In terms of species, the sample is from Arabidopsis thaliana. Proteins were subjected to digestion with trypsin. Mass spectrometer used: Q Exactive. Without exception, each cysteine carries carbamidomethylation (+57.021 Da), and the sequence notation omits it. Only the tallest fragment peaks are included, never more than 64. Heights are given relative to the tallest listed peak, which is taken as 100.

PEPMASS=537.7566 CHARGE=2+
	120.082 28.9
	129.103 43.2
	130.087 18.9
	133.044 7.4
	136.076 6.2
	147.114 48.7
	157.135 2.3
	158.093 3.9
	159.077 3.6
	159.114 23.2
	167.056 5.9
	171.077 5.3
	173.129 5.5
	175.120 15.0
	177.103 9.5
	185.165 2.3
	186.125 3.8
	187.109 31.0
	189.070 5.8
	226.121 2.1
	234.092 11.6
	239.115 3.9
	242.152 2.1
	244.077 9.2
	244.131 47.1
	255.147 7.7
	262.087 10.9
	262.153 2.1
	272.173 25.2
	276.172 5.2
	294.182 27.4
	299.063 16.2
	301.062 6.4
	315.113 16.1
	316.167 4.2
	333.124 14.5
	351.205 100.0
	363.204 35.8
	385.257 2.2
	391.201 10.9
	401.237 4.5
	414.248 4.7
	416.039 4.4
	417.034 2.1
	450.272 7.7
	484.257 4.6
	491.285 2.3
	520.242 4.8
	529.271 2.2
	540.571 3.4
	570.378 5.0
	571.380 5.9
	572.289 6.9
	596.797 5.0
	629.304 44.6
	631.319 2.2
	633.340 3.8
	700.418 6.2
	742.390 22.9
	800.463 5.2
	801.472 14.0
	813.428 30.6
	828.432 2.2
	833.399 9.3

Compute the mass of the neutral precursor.
The value is 1073.499 Da, the product of (m/z − 1.00728) and 2.

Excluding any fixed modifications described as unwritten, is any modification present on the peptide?
Negative.

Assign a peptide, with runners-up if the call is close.
CTALGGNEPR
Estimated confidence: 0.99

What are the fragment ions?
m/z 133.04: a1
m/z 158.09: y1-NH3
m/z 175.12: y1
m/z 234.09: a2
m/z 242.15: internal-ALG
m/z 244.08: b2-H2O
m/z 255.15: y2-NH3
m/z 262.09: b2
m/z 272.17: y2
m/z 315.11: b3-H2O
m/z 333.12: b3
m/z 629.30: y6
m/z 742.39: y7
m/z 813.43: y8

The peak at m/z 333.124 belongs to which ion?
For m/z 333.124, the assignment is b3: the first 3 residues (CTA), charge 1+.

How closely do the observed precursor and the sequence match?
We calculate m/z 537.7535, so the error is +5.8 ppm.

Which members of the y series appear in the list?
y1, y2, y6, y7 and y8.

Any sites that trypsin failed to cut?
No, none.